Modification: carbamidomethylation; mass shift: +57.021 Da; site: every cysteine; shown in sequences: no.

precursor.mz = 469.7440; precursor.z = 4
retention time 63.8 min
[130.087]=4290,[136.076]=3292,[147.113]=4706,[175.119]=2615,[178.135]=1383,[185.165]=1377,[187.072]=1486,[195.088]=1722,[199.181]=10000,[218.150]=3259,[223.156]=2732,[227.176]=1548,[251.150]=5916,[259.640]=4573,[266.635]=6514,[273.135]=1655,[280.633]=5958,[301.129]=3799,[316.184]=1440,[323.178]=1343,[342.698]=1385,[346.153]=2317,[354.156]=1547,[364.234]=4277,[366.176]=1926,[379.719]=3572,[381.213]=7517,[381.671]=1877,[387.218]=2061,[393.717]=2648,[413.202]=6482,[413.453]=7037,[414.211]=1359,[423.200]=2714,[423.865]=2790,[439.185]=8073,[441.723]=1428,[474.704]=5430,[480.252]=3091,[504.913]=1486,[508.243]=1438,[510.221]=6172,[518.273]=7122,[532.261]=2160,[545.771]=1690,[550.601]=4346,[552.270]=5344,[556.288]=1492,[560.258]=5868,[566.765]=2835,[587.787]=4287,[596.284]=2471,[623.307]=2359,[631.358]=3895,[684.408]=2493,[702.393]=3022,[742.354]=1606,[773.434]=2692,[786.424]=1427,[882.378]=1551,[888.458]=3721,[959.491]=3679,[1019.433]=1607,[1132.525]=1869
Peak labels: {"130.087": "y(1)-NH3", "136.076": "imm Y", "147.113": "y(1)", "187.072": "internal-AD", "195.088": "internal-GH", "199.181": "a(2)", "218.150": "y(2)", "223.156": "internal-LH-CO", "227.176": "b(2)", "251.150": "internal-LH", "259.640": "y(4)^2", "273.135": "internal-HY-CO", "301.129": "internal-HY", "316.184": "y(5)^2", "364.234": "b(3)", "366.176": "internal-HLD", "381.213": "y(3)", "387.218": "y(7)^2", "393.717": "b(7)^2", "413.202": "y(15)^4", "413.453": "y(15)^4 iso1", "423.200": "internal-HLDG", "480.252": "y(9)^2", "504.913": "y(14)^3", "518.273": "y(4)", "545.771": "y(10)^2", "550.601": "y(15)^3", "552.270": "b(10)^2", "587.787": "b(11)^2", "623.307": "b(12)^2", "631.358": "y(5)", "702.393": "y(6)", "773.434": "y(7)", "786.424": "b(7)", "888.458": "y(8)", "959.491": "y(9)"}
Assignment: LLHLDGHMADAALHYAK
Confidence in the match: 50%
Competing matches: LLHIDGHMADAALHYAK (prob. 50%)

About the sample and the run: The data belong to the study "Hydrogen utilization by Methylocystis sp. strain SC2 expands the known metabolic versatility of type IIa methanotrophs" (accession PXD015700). organism=Methylocystis hydrogenophila. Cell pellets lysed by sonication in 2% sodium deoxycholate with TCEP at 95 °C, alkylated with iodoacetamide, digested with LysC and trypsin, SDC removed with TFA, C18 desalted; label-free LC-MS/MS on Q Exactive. Conditions of this sample: strain: SC2; material: cells. enzyme=trypsin. The instrument was Q Exactive.